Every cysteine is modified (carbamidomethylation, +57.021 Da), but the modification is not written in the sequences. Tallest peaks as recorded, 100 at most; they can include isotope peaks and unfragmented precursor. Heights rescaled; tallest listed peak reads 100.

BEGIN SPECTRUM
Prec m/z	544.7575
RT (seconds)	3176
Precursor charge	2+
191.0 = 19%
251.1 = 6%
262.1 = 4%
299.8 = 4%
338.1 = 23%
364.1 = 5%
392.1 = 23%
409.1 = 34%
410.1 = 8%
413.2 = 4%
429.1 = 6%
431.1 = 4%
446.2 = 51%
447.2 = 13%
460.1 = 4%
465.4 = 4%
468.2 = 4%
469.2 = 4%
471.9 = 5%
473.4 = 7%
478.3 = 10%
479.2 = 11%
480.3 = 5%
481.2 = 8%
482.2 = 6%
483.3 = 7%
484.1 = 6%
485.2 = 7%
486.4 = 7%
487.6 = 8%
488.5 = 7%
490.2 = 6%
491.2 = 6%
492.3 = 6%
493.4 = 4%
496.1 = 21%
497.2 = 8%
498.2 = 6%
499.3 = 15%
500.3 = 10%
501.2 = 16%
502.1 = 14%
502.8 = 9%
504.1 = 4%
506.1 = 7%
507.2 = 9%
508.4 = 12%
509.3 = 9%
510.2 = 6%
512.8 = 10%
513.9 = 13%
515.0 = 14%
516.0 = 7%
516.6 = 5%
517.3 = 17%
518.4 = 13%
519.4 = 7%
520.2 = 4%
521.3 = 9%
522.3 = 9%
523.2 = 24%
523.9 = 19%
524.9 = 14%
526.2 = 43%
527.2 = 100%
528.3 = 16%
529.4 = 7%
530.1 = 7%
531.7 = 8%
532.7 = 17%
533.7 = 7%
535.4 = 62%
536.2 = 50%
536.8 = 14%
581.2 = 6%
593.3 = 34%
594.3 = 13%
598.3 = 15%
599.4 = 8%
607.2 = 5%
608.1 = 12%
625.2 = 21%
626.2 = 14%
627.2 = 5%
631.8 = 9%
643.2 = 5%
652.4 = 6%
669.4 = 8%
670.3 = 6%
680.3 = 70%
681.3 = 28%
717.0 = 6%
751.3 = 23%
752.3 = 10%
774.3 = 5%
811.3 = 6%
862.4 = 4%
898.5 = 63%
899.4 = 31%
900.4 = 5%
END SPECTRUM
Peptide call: [Carbamyl]-M[Oxidation]FASFPTTK
Probability: 90%
Not ruled out: none
Mods: carbamylation on the N-terminus and oxidation on M1 | Matched intensity: 39% | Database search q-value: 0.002 | Observed mass: 1087.500 Da
Peak identities:
b1+ 191.0
b2+ 338.1
b3+ 409.1
b3+ iso1 410.1
y4-NH3+ 429.1
y4+ 446.2
y4+ iso1 447.2
b4+ 496.1
b4+ iso1 497.2
parent-H2O++ 535.4
y5+ 593.3
y5+ iso1 594.3
b5-H2O+ 625.2
b5+ 643.2
y6+ 680.3
y6+ iso1 681.3
y7+ 751.3
y7+ iso1 752.3
y8+ 898.5
y8+ iso1 899.4

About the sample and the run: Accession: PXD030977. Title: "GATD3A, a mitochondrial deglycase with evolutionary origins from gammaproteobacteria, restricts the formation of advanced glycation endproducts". Source organism: Mus musculus. The sample: strain: C57BL/6J; material: heart left ventricle mitochondria; genotype: Gatd3a FLAG knock-in (homozygous); extract: anti-FLAG co-immunoprecipitation of GATD3A. Cleavage enzyme: trypsin. For these measurements the instrument was Orbitrap Fusion Lumos and fragmentation was done by CID. The fragment scans are low resolution (about ±0.5 m/z).